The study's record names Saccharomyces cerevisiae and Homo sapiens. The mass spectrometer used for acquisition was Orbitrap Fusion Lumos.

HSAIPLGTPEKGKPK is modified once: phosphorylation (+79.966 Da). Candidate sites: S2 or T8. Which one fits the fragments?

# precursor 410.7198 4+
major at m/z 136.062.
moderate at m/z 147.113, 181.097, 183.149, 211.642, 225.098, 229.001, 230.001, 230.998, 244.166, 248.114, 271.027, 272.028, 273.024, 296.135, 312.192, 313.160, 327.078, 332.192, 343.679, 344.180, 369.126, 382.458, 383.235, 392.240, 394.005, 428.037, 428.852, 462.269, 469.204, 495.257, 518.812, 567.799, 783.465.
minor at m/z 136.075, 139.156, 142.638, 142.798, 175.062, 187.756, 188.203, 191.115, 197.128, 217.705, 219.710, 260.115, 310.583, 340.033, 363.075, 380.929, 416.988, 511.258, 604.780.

Looking at b2 at 225.098, b3 at 296.135 and y10 2+ at 567.799, the match is with T8, not with S2. The site is T8: HSAIPLGT(+79.97)PEKGKPK.

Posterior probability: 0.99
Fragment ions: y1 (147.113) | y2 (244.166) | y7 (783.465) | y7 2+ (392.240) | y9 2+ (511.258) | y10 2+ (567.799) | b2 (225.098) | b3 (296.135) | y7-H2O 2+ (383.235) | y9-H3PO4 2+ (462.269) | y10-H3PO4 2+ (518.812)